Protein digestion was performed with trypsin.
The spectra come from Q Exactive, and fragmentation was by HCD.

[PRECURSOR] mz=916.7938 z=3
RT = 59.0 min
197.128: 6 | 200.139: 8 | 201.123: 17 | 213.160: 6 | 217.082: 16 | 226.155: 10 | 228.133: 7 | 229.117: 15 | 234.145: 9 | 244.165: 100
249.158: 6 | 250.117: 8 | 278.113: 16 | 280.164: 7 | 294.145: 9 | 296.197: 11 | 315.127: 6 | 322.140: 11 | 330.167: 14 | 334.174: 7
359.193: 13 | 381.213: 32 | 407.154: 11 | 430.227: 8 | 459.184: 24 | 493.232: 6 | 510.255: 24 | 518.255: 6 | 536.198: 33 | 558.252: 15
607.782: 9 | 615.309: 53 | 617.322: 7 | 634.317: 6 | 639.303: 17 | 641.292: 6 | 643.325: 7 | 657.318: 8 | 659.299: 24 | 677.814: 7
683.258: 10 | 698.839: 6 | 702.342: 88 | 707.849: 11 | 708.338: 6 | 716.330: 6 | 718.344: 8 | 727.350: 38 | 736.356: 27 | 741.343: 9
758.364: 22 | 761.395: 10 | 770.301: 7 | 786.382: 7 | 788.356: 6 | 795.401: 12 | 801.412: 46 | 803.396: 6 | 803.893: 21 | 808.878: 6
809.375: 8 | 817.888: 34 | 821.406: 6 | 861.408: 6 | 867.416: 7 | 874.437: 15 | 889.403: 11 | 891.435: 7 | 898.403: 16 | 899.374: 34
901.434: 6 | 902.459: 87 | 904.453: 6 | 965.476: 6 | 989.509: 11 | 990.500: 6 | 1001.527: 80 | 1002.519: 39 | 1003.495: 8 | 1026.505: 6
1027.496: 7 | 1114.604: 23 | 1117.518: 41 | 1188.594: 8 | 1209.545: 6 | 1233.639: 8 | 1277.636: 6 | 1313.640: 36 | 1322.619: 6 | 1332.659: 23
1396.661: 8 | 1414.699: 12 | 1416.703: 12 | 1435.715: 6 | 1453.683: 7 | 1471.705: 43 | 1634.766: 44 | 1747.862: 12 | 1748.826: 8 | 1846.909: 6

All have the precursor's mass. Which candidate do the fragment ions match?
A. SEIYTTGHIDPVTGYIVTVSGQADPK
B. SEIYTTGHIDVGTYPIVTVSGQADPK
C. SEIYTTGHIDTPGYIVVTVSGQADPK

Best fit: A
Ion types: b and y; matched: 26 for A, 19 for B and 16 for C.

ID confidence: 0.99
Peak labels:
197.13 → internal PV
201.12 → internal VT
213.16 → internal IV
217.08 → b2
226.16 → y2-H2O
229.12 → internal ID
244.17 → y2
322.14 → internal TGY
330.17 → b3
334.17 → internal GYI
359.19 → y3
430.23 → y4
493.23 → b4
607.78 → b11^2+
615.31 → y6
657.32 → b12^2+
698.84 → b13-H2O^2+
702.34 → y7
707.85 → b13^2+
727.35 → b14-H2O^2+
736.36 → b14^2+
801.41 → y8
808.88 → b15-H2O^2+
809.38 → b15-H2O^2+ iso1
817.89 → b15^2+
861.41 → a8
874.44 → b16^2+
889.40 → b8
902.46 → y9
965.48 → b18-H2O^2+
990.50 → y19-NH3^2+
1001.53 → y10
1114.60 → y11
1117.52 → b10
1313.64 → b12
1396.66 → b13-H2O
1414.70 → b13
1453.68 → b14-H2O
1471.71 → b14
1634.77 → b15
1747.86 → b16
1846.91 → b17